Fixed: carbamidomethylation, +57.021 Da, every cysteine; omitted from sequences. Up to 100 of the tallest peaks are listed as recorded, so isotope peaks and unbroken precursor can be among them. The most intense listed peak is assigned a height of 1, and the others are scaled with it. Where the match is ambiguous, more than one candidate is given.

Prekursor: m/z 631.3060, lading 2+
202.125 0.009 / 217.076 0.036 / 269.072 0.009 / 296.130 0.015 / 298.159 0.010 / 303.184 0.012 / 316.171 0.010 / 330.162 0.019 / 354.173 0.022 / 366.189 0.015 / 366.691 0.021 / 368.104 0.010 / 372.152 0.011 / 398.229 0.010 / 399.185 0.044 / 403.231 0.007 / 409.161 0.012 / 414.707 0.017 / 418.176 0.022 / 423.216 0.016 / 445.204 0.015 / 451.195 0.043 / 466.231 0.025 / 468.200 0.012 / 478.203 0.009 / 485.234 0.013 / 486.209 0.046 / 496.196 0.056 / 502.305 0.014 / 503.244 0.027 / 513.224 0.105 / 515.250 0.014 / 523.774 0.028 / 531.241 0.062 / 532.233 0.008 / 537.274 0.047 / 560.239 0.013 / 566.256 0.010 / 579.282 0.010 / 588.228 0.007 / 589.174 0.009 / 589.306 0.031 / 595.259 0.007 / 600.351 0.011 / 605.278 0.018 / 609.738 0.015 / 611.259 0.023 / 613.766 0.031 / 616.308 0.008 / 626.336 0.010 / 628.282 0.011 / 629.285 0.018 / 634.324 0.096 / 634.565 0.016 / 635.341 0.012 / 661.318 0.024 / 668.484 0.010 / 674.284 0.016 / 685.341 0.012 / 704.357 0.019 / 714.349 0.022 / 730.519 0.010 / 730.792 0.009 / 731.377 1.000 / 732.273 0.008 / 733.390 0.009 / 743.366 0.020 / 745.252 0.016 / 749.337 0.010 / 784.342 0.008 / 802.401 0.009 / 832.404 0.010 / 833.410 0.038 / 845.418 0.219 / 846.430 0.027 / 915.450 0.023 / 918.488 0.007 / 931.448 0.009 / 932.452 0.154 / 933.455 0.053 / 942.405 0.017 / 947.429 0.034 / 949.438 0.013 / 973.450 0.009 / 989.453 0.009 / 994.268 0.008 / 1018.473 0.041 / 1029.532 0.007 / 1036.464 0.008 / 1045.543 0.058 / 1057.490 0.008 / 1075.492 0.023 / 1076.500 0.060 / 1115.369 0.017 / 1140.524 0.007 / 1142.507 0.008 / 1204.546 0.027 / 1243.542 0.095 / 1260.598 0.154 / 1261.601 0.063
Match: SEISNPPAYGAR [99%]
Modifications: none
Precursor error: -9.8 ppm
Share of listed intensity explained: 59%
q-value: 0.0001
From protein: Aspartate aminotransferase (PDIGIT_LOCUS10634, A0A9W4XXC9)
Residues: 331-342
Protein's organism: Periconia digitata
Precursor neutral mass: 1260.597 Da
Order not shown by the fragments: S1-E2, Y9-R12
Assigned peaks:
- b2, 217.076
- b3, 330.162
- y7^2+, 366.189
- b4-H2O, 399.185
- y8-NH3^2+, 414.707
- y8^2+, 423.216
- y4, 466.231
- a5, 503.244
- b5-H2O, 513.224
- b5, 531.241
- y5, 537.274
- y11-NH3^2+, 579.282
- b6-NH3, 611.259
- b6, 628.282
- y6, 634.324
- y7-NH3, 714.349
- y7, 731.377
- y8, 845.418
- y9, 932.452
- y9 iso1, 933.455
- b9-NH3, 942.405
- y10, 1045.543
- precursor, 1261.601

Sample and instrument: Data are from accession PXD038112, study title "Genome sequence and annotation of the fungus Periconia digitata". The sample originates from Periconia digitata. Sample conditions: strain: Y3 (CNCM I-4278); material: mycelium. Protease: trypsin. The spectra were recorded on timsTOF Pro.